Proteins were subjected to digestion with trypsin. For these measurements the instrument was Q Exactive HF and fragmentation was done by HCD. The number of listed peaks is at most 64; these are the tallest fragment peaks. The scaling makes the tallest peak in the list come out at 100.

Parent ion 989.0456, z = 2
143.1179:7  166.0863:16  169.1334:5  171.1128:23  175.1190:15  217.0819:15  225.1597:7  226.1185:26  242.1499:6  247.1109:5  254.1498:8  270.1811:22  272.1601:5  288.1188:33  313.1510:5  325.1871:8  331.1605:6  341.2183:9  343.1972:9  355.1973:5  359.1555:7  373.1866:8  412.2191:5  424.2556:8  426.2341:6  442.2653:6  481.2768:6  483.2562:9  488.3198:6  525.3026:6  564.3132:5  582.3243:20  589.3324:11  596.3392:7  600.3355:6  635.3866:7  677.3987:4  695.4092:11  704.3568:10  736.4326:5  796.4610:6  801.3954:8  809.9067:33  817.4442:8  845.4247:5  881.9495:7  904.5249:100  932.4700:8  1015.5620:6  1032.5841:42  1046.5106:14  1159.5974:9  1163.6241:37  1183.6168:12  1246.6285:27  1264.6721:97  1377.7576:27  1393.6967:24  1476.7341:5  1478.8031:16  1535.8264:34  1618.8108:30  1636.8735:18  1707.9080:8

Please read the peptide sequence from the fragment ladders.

The uncharged mass of the precursor at m/z 989.0456 (2+) is 1976.077 Da.

Starting from water plus a proton (19.018), the y series reads from the C-terminus:
y1 175.1190: +156.1012 = R
y ion 488.3198: +313.2008 = an open gap
y ion 635.3866: +147.0668 = F
y ion 736.4326: +101.0460 = T
y ion 904.5249: +168.0923 = a gap, perhaps A + P
y ion 1032.5841: +128.0592 = Q
y ion 1163.6241: +131.0400 = M
y ion 1264.6721: +101.0480 = T
y ion 1377.7576: +113.0855 = L/I
y ion 1478.8031: +101.0455 = T
y ion 1535.8264: +57.0233 = G
y ion 1636.8735: +101.0471 = T
y ion 1707.9080: +71.0345 = A
Subtracting the last y ion from MH+: 269.18 = a gap, perhaps L/I + R

b series read N-terminus first; origin at a proton (1.007):
b2 171.1128: +170.1055 = a gap, perhaps A + V, or G + L/I
b3 270.1811: +99.0683 = V
b4 341.2183: +71.0372 = A
b5 442.2653: +101.0470 = T
b7 600.3355: +158.0702 = a gap, perhaps A + S, or G + T

From these steps alone: [gap 170.1055]VATGTLTMQ[gap 168.0923]TF[gap 313.2008]R. L = Leu or Ile.

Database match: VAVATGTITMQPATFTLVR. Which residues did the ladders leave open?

Gap 170.1055 -> VA (170.106)
Gap 168.0923 -> PA (168.090)
Gap 313.2008 -> TLV (313.200)
Its calculated mass is 1976.076 Da, and the precursor gives 1976.077.

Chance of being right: 99%
Matched peaks: a2 (143.12); b2 (171.11); y1 (175.12); int. QP (226.12); int. AVA (242.15); int. VAT-18 (254.15); b3 (270.18); int. VAT (272.16); int. ATGT (331.16); b4 (341.22); int. AVAT (343.20); b5-18 (424.26); b5 (442.27); b6-18 (481.28); y4 (488.32); b7 (600.34); y5 (635.39); b8-18 (695.41); y6 (736.43); b9-18 (796.46); y8 (904.52); y9-17 (1015.56); y9 (1032.58); y10 (1163.62); y11 (1264.67); y12 (1377.76); y13 (1478.80); y14 (1535.83); y15 (1636.87); y16 (1707.91)